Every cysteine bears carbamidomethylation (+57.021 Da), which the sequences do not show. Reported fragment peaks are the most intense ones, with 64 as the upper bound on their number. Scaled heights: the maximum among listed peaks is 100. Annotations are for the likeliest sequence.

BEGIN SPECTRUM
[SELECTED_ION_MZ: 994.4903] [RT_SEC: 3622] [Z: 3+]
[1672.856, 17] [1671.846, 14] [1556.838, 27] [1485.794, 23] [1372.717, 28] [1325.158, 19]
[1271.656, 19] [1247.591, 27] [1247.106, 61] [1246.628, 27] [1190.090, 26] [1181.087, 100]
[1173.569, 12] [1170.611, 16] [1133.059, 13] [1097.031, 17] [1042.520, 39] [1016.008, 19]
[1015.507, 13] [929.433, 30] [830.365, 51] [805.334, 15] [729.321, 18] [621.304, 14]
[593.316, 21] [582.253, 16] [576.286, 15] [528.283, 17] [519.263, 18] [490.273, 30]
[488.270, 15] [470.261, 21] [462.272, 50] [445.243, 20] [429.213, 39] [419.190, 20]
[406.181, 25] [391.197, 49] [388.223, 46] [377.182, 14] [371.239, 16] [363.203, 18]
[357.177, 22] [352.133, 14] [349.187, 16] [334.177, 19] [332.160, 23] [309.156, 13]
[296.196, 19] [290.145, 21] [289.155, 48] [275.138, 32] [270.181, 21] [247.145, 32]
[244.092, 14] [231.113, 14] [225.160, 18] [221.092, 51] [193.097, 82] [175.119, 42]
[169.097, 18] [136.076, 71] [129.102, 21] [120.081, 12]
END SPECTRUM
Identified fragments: 175.12 [y1+ +R]; 290.15 [y2+ +D]; 419.19 [y3+ +E]; 582.25 [y4+ +Y]; 729.32 [y5+ +F]; 830.37 [y6+ +T]; 929.43 [y7+ +V]; 1042.52 [y8+ +L]; 1170.61 [y9+ +K]; 1271.66 [y10+ +T]; 1372.72 [y11+ +T]; 1485.79 [y12+ +L]; 1556.84 [y13+ +A]; 1671.85 [y14+ +D]; 1015.51 [y18++]; 1097.03 [y19++ +Y]; 1181.09 [y21++ +PA]; 1246.63 [y22++ +M]; 221.09 [b2+ +GY]; 334.18 [b3+ +L]; 391.20 [b4+ +G]; 490.27 [b5+ +V]; 621.30 [b6+ +M]; 193.10 [a2+]; 363.20 [a4+]; 462.27 [a5+]; 169.10 [int(PA)]; 270.18 [int(LGV)]; 332.16 [int(PAY)]; 120.08 [imm(F)]; 136.08 [imm(Y)]; 1016.01 [y18++ M+1]; 1672.86 [y14+ M+1]
Assignment: GYLGVMPAYSAAEDALTTKLVTFYEDR
Confidence: 99%
Modified residues: none | Molecular formula: C135H205N31O43S | Calculated mass: 2980.4528 Da | Precursor error: -1.3 ppm | Protein: Ketimine reductase mu-crystallin (CRYM, Q14894) | Measured neutral mass: 2980.449 Da

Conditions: Source organism: Homo sapiens. The digestion used trypsin. Fragmentation was carried out by HCD.